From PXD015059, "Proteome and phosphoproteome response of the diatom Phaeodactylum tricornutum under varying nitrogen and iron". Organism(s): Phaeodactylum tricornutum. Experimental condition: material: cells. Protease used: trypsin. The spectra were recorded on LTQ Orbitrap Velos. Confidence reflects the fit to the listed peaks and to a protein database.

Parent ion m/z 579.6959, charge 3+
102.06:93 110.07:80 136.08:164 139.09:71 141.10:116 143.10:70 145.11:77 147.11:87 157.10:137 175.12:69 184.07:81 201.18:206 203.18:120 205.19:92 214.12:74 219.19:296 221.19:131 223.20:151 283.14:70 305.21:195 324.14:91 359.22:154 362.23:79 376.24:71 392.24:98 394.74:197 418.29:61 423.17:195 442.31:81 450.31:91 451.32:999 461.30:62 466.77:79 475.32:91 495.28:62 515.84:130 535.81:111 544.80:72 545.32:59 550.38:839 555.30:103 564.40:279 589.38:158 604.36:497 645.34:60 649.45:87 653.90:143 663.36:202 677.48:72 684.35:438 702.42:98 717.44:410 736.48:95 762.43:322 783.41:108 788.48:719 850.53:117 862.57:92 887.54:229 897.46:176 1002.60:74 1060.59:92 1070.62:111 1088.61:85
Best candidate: [+304.2054]-AADTVIGGALLK[+304.2054] (0.99)
Modified residues: an iTRAQ 8-plex tag on the N-terminus and an iTRAQ 8-plex tag on K12
Intensity explained: 22%
Bond coverage: 7 of 11
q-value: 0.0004
Organism: Phaeodactylum tricornutum
Observed mass: 1736.066 Da
Residues whose order the peaks leave open: A2-T4, G7-A9
Fragment assignments: y1 = 451.32, y2 = 564.40, y3 = 677.48, y6 = 862.57, b1 = 376.24, b4 = 663.36, b5 = 762.43, b9 = 1060.59, b4-H2O = 645.34, whole tag = 305.21